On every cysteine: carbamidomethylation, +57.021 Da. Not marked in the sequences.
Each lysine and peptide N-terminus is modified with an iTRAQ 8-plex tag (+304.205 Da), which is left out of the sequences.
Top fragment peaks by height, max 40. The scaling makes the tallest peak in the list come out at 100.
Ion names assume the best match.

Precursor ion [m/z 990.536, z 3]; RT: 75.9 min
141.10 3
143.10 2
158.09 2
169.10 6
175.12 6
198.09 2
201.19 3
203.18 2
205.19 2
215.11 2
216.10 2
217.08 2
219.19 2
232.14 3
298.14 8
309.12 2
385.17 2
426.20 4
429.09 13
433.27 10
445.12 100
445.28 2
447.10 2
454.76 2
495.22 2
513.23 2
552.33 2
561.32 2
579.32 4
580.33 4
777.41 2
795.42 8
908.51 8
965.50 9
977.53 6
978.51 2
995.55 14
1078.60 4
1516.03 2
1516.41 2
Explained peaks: 175.12 y1 | 232.14 y2 | 579.32 y5 | 965.50 y9 | 1078.60 y10 | 433.27 b1 | 580.33 b2 | 795.42 b4 | 908.51 b5 | 995.55 b6 | 158.09 y1-NH3 | 215.11 y2-NH3 | 561.32 y5-H2O | 777.41 b4-H2O | 977.53 b6-H2O | 978.51 b6-NH3 | 552.33 a2 | 298.14 internal PAE | 385.17 internal SPAE | 426.20 internal PAEQ | 513.23 internal PAEQS
Interpretation: QFSQLSPAEQSVATLLGISESFIGR
Confidence: 90%
Molecular formula: C125[13C]7H213N34[15N]O42
Monoisotopic mass: 2968.5813 Da
Share of listed intensity explained: 41%
Backbone bonds with an ion: 10 of 24
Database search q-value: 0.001
Measured neutral mass: 2968.586 Da

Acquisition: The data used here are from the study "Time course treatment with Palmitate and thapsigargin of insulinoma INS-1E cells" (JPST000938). Material from Rattus rattus was analysed. Recorded for this sample: material: INS-1E insulinoma cells; strain: INS-1E. Digested with trypsin. Fragmentation: HCD; instrument: LTQ Orbitrap Velos.